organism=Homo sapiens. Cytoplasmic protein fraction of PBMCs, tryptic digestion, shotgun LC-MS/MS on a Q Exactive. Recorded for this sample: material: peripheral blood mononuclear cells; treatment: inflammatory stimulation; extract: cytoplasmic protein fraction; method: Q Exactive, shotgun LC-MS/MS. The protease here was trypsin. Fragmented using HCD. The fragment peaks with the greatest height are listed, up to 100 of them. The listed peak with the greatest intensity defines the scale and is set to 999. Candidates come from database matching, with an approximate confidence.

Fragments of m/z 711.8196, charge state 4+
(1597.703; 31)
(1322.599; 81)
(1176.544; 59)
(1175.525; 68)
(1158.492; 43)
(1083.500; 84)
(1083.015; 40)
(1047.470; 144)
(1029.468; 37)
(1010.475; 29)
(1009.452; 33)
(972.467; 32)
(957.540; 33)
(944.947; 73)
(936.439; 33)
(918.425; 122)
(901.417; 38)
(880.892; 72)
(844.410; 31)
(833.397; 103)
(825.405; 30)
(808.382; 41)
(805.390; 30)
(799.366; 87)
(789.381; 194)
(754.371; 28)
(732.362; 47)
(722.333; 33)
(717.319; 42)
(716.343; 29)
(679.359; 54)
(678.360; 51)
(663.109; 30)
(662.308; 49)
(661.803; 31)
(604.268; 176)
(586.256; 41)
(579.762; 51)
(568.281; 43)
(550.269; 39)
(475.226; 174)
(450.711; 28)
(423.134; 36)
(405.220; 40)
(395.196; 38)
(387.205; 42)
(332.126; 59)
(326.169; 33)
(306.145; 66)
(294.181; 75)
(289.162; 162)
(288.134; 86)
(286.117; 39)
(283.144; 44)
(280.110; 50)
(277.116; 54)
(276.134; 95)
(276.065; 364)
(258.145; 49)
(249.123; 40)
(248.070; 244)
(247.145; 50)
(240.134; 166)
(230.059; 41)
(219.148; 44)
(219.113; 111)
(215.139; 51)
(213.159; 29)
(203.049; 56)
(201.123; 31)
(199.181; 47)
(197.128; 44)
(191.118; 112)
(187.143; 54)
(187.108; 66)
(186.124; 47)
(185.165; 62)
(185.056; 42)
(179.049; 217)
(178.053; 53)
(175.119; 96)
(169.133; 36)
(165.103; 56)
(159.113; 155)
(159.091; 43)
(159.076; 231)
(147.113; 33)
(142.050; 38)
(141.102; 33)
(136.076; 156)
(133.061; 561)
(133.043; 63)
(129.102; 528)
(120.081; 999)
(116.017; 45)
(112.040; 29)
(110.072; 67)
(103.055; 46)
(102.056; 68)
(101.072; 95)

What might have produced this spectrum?
N[Deamidated]C[Carbamidomethyl]FASVFEKYFQFQEEGKEGENR
Chance of being right: 0.99

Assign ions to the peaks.
  175.119 y(1)
  289.162 y(2)
  475.226 y(4)
  604.268 y(5)
  732.362 y(6)
  789.381 y(7)
  395.196 y(7)++
  918.425 y(8)
  1047.470 y(9)
  1175.525 y(10)
  1322.599 y(11)
  661.803 y(11)++
  799.366 y(13)++
  880.892 y(14)++
  944.947 y(15)++
  722.333 y(17)+++
  276.065 b(2)
  423.134 b(3)
  586.256 y(5)-H2O
  450.711 y(8)-H2O++
  1029.468 y(9)-H2O
  1158.492 y(10)-NH3
  579.762 y(10)-NH3++
  717.319 y(12)-NH3++
  936.439 y(15)-NH3++
  248.070 a(2)
  159.076 internal AS
  159.113 internal SV-CO
  186.124 internal GK
  187.108 internal SV
  191.118 internal FA-CO
  219.113 internal FA
  219.148 internal VF-CO
  240.134 internal EK-H2O
  247.145 internal VF
  249.123 internal FE-CO
  258.145 internal EK
  276.134 internal FQ
  277.116 internal FE
  288.134 internal FAS-H2O
  306.145 internal FAS
  568.281 internal FEKY
  101.072 imm Q
  102.056 imm E
  120.081 imm F
  133.043 imm C(cam)
  136.076 imm Y
  662.308 y(11)++ iso1

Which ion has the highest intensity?
Assignment for m/z 120.081: imm F, i.e. the immonium ion of phenylalanine.